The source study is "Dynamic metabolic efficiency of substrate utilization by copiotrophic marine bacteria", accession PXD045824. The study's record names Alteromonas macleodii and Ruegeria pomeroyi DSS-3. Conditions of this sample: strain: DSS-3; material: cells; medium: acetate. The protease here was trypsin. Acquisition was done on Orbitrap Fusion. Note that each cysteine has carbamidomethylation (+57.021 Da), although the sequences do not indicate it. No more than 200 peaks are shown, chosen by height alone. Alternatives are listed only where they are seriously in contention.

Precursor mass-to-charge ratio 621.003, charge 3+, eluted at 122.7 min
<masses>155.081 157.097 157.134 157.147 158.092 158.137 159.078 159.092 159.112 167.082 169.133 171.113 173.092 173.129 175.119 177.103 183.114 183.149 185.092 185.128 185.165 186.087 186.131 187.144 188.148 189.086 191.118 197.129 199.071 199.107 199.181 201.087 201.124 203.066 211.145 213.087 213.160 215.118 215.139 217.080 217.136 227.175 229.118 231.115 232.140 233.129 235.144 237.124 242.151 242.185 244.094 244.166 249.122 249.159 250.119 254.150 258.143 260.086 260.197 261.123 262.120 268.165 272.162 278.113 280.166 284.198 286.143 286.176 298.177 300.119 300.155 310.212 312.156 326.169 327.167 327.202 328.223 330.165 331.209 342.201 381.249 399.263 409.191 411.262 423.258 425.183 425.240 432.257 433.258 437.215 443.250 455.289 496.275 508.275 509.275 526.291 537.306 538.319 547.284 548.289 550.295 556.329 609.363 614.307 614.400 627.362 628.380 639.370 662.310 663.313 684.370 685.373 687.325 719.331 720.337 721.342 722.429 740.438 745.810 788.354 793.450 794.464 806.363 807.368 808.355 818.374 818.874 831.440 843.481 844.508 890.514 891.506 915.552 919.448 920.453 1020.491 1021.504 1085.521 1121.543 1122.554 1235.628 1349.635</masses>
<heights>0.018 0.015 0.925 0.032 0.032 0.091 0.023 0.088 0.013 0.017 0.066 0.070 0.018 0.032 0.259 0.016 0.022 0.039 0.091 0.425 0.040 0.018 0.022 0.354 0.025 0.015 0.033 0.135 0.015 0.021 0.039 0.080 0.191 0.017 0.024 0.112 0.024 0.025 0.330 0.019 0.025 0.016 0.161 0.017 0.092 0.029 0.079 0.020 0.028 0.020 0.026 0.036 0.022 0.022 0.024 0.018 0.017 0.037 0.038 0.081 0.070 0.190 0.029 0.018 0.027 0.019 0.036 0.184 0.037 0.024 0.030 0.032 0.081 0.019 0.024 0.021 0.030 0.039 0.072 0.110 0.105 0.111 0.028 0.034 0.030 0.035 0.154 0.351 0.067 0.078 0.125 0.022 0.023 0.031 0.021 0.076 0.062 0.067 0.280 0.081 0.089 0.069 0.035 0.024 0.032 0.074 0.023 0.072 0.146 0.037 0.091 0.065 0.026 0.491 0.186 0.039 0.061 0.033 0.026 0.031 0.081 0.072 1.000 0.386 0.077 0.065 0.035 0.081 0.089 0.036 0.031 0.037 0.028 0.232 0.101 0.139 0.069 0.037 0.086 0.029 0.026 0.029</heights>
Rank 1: AITLIDLTTLSGDDTVGR
Match confidence: 99%
Calculated monoisotopic mass: 1859.9840 Da
Explained intensity: 68%
Backbone bonds with an ion: 14 of 17
Protein match: Deoxyribose-phosphate aldolase (deoC, Q5LN45)
Species: Ruegeria pomeroyi
Matched peaks:
  806.363 y8
  157.134 a2
  719.331 y7
  185.128 b2
  807.368 y8 iso1
  187.144 internal IT-CO
  432.257 y4
  215.139 internal IT
  547.284 y5
  175.119 y1
  919.448 y9
  201.124 internal LS
  268.165 b3-H2O
  720.337 y7 iso1
  286.176 b3
  229.118 internal ID
  662.310 y6
  1020.491 y10
  197.129 internal IT-H2O
  443.250 internal TLID
  399.263 b4
  342.201 internal LID
  381.249 b4-H2O
  920.453 y9 iso1
  232.140 y2
  158.137 a2 iso1
  1121.543 y11
  548.289 y5 iso1
  312.156 internal DLT-H2O
  331.209 y3
  433.258 y4 iso1
  199.181 internal LI-CO
  330.165 internal DLT
  721.342 y7 iso2
  260.086 internal SGD
  663.313 y6 iso1
  609.363 b6-H2O
  310.212 internal ITL-H2O
  158.092 y1-NH3
  173.129 internal LS-CO
  788.354 y8-H2O
  328.223 internal ITL
  1122.554 y11 iso1
  188.148 internal IT-CO iso1
  186.131 b2 iso1
  455.289 internal LIDL
  183.114 internal LS-H2O
  217.080 internal DT
  258.143 internal LSG
  227.175 internal LI
  157.097 internal VG
  199.071 internal DT-H2O
  189.086 internal DT-CO